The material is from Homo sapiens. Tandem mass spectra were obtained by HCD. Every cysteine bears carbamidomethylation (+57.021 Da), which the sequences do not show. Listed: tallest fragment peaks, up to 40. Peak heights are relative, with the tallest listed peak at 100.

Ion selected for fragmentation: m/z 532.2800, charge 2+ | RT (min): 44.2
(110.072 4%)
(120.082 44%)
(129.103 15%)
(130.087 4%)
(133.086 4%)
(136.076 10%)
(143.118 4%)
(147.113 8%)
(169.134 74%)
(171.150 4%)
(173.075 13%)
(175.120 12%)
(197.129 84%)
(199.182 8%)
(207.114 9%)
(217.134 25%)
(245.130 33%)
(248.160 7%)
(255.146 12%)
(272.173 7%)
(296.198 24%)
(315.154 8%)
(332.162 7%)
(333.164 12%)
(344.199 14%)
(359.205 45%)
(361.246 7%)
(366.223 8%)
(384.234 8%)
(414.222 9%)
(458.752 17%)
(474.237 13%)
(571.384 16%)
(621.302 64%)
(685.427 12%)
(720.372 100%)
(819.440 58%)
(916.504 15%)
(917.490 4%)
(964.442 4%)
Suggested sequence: FPVVFDSPR (confidence 90%)
PTMs: none
Theoretical neutral mass: 1062.5498 Da
Precursor error: -4.1 ppm
Source protein: Protein-arginine deiminase type-1 (PADI1, Q9ULC6)
Position in protein: 366-374
Precursor neutral mass: 1062.545 Da
Residues the ladder does not order: none
Interpreted peaks:
175.120 y1
272.173 y2
359.205 y3
474.237 y4
621.302 y5
720.372 y6
819.440 y7
458.752 y8^2
245.130 b2
344.199 b3
255.146 y2-17
217.134 a2
169.134 PV-28 internal
197.129 PV internal
296.198 PVV internal
120.082 immonium F